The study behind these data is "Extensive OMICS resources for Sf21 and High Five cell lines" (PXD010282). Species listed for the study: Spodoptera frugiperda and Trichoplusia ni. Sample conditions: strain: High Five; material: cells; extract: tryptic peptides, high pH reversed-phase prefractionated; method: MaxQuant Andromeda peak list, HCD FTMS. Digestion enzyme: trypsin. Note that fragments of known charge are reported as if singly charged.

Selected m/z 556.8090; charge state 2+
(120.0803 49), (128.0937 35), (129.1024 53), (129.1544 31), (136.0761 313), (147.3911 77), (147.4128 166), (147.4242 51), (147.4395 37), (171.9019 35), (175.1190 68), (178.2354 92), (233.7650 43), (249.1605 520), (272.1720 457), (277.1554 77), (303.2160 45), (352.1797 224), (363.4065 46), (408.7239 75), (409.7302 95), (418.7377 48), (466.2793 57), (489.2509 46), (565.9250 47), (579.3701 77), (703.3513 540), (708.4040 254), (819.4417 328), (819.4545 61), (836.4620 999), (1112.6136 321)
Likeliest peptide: YIQELYRK (secure)
Modifications: none
Elemental formula: C52H81N13O14
Precursor mass error: +0.8 ppm
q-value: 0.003
Measured neutral mass: 1111.603 Da
Labelled peaks:
129.1024	y1-H2O
136.0761	Y immonium
249.1605	a2
277.1554	b2
303.2160	y2
409.7302	y6-H2O 2+
418.7377	y6 2+
466.2793	y3
579.3701	y4
708.4040	y5
819.4417	y6-NH3
836.4620	y6
1112.6136	precursor